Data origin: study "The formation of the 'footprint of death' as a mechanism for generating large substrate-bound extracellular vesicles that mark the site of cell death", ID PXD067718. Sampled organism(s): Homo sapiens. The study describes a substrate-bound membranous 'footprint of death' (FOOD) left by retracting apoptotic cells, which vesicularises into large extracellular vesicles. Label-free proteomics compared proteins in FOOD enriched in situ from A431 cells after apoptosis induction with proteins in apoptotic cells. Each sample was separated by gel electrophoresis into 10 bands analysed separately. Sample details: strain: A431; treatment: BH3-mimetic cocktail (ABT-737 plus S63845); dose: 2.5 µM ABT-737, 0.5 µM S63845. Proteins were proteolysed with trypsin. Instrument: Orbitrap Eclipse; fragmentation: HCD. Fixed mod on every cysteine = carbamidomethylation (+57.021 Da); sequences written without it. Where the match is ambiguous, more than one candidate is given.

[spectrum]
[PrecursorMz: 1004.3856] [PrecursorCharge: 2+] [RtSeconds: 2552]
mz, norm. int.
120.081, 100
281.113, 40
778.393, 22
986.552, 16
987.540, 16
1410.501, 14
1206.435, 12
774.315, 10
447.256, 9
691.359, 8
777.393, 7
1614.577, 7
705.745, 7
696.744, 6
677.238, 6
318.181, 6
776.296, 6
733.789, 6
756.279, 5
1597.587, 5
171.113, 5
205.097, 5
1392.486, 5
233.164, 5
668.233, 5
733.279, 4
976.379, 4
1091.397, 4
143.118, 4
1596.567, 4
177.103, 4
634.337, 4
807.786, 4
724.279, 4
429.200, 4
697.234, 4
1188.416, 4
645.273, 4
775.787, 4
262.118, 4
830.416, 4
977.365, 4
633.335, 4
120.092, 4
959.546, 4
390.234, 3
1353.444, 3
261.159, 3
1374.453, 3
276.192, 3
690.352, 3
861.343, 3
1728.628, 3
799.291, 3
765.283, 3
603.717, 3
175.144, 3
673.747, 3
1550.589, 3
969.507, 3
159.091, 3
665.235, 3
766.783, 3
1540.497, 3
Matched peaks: 281.113 y(2) | 171.113 b(1) | 429.200 b(3) | 645.273 b(5) | 774.315 b(6) | 861.343 b(7) | 976.379 b(8) | 1091.397 b(9) | 1206.435 b(10) | 603.717 b(10)(2+) | 1353.444 b(11) | 677.238 b(11)(2+) | 1410.501 b(12) | 705.745 b(12)(2+) | 1614.577 b(14) | 807.786 b(14)(2+) | 1188.416 b(10)-18 | 668.233 b(11)-18(2+) | 1392.486 b(12)-18 | 696.744 b(12)-18(2+) | 697.234 b(12)-17(2+) | 1540.497 b(13)-17 | 1596.567 b(14)-18 | 799.291 b(14)-17(2+) | 143.118 a(1) | 177.103 internal GF-28 | 205.097 internal GF | 233.164 internal LF-28 | 261.159 internal LF | 262.118 internal GFG | 318.181 internal FGL | 120.081 imm(F)
Best match: (+42.01)-KEESEESDDDM(+15.99)GFGLFD [highly likely, 85%]; alternatively other [less likely, 15%]
Elemental formula: C83H118N18O38S; Calculated monoisotopic mass: 2006.7575 Da; Explained intensity: 63%; Backbone bonds with an ion: 12 of 16; Neutral mass: 2006.757 Da; Order taken from the database: S4-E5, F13-G14, F16-D17